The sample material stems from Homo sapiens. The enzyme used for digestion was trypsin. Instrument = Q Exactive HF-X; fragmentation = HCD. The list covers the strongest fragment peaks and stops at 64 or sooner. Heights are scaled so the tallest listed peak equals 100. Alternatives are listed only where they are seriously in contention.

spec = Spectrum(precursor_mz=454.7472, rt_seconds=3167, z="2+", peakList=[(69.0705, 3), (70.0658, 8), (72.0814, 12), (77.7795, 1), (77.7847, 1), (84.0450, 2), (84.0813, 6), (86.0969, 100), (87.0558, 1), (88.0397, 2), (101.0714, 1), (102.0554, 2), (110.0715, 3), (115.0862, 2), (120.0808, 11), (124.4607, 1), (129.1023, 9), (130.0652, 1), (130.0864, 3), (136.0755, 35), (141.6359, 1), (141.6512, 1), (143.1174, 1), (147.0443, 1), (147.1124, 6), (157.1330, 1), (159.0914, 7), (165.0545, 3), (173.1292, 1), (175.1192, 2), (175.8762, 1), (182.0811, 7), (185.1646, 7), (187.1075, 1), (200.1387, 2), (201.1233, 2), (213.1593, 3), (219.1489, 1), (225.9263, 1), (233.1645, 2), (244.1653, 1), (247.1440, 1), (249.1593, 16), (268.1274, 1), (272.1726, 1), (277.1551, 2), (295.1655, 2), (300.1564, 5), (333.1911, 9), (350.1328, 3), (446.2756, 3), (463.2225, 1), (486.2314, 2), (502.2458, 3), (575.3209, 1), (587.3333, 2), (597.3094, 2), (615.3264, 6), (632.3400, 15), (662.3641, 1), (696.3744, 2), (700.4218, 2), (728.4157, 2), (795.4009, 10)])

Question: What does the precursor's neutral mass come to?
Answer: 907.480 Da, which is the difference m/z − 1.00728 multiplied by 2.

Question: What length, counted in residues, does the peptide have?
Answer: The peptide has 7 residues.

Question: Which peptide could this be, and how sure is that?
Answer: IYGELWK
Reliability: 0.99
Runners-up: none close

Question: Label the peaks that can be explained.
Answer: 84.0450 [immonium E-H2O], 84.0813 [immonium K-NH3], 86.0969 [immonium L/I], 102.0554 [immonium E], 129.1023 [y1-H2O], 130.0864 [y1-NH3], 136.0755 [immonium Y], 147.1124 [y1], 159.0914 [immonium W], 249.1593 [a2], 277.1551 [b2], 300.1564 [int. GEL], 333.1911 [y2], 350.1328 [int. YGE], 446.2756 [y3], 463.2225 [b4], 486.2314 [int. GELW], 575.3209 [y4], 632.3400 [y5], 795.4009 [y6]